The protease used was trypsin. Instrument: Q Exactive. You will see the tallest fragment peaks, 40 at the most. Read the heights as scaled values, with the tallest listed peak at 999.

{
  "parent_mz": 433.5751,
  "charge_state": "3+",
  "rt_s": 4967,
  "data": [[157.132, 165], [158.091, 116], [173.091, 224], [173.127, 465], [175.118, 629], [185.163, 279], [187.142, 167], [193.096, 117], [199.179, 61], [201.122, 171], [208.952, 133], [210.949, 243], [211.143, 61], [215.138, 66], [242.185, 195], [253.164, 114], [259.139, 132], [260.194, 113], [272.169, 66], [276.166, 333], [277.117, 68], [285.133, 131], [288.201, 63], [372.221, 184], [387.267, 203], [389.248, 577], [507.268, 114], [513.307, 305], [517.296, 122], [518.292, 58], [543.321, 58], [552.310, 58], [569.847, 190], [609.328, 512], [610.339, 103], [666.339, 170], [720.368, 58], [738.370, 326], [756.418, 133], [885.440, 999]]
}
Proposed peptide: TALKFEGYLTR (99%)
Chemical formula: C60H95N15O17 | Precursor error: +0.3 ppm | Share of listed intensity explained: 60% | Measured neutral mass: 1297.703 Da
Interpreted peaks: 175.118 [y1 +R], 276.166 [y2 +T], 389.248 [y3 +L], 552.310 [y4 +Y], 609.328 [y5 +G], 738.370 [y6 +E], 885.440 [y7 +F], 507.268 [y8^2 +K], 173.091 [b2 +TA], 158.091 [y1-NH3], 259.139 [y2-NH3], 372.221 [y3-NH3], 720.368 [y6-H2O], 543.321 [b5-H2O], 272.169 [b5-H2O^2], 187.142 [int LT-CO], 215.138 [int LT], 242.185 [int LK], 277.117 [int FE], 518.292 [int LKFE]